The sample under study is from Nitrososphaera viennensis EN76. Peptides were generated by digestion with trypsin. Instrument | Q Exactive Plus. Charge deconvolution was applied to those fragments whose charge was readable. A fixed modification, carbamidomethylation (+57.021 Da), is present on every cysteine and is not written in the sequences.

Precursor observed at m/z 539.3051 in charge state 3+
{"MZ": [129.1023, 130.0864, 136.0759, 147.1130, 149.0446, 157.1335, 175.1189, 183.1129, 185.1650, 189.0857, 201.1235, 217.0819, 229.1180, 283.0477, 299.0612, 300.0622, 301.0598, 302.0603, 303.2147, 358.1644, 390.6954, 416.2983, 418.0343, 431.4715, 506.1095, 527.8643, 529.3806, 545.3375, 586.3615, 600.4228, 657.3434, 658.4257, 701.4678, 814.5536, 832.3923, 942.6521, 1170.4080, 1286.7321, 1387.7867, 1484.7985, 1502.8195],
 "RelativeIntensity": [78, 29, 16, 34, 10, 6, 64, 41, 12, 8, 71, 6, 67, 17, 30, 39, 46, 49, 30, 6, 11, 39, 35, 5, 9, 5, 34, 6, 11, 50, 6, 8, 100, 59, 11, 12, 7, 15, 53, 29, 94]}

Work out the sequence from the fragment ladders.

Precursor m/z = 539.3051, charge = 3+, neutral mass = 1614.893 Da.

y ladder, read from the C-terminal end, beginning with water plus a proton (19.018):
y1 175.1189: +156.1011 = R
y2 303.2147: +128.0958 = K
y3 416.2983: +113.0836 = L/I
y4 529.3806: +113.0823 = L/I
y5 600.4228: +71.0422 = A
y6 701.4678: +101.0450 = T
y7 814.5536: +113.0858 = L/I
y8 942.6521: +128.0985 = K
y ion 1286.7321: +344.0800 = residues left unassigned
y ion 1387.7867: +101.0546 = T
y ion 1502.8195: +115.0328 = D
Delta mass, final y ion to intact peptide (MH+): 113.08 = L/I

That gives LDT[344.0800]KLTALLKR; these steps do not settle the rest. L stands for leucine or isoleucine, which have the same mass.

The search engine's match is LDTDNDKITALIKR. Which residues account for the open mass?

344.0800: DND, 344.097 by calculation
The peptide's calculated mass is 1614.894 Da.

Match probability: 0.99
Matched peaks:
  175.1189 y1
  303.2147 y2
  416.2983 y3
  529.3806 y4
  600.4228 y5
  701.4678 y6
  814.5536 y7
  942.6521 y8
  586.3615 y10^2+
  1286.7321 y11
  1387.7867 y12
  1502.8195 y13
  229.1180 b2
  657.3434 b12^2+
  1484.7985 y13-H2O
  201.1235 a2
  189.0857 DT-CO internal
  217.0819 DT internal